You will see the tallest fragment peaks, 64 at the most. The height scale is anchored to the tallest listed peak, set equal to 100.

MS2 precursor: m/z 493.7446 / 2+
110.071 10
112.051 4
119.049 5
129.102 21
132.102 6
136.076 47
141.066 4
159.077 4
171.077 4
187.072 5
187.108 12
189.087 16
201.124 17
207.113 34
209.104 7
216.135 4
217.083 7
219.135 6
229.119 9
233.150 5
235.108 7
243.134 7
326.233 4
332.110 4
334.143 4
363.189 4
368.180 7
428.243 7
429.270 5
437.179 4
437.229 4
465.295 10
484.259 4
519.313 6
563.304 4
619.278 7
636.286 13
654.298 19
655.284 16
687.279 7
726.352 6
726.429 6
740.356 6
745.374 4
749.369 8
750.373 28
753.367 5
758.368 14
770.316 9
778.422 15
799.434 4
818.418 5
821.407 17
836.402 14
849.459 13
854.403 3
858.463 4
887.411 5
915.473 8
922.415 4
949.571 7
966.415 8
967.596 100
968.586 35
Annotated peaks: a2 at 201.12 | y7 at 758.37 | H immonium at 110.07 | b2 at 229.12 | y1 at 132.10 | y7-18 at 740.36 | y2 at 233.15 | y8 at 887.41
Best candidate: VEEATSHTL 90%
Molecular formula: C41H67N11O17
Calculated monoisotopic mass: 985.4716 Da
Precursor error: +3.0 ppm
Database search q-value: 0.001
From protein: Tenascin-X (TNXB, P22105)
Location: 1889-1897
Taxon: Homo sapiens
Order taken from the database: E3-H7

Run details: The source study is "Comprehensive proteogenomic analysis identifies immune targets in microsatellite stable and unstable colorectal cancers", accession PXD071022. Species of origin: Homo sapiens. Enzyme: none (no digestion step). Instrument: Orbitrap Ascend.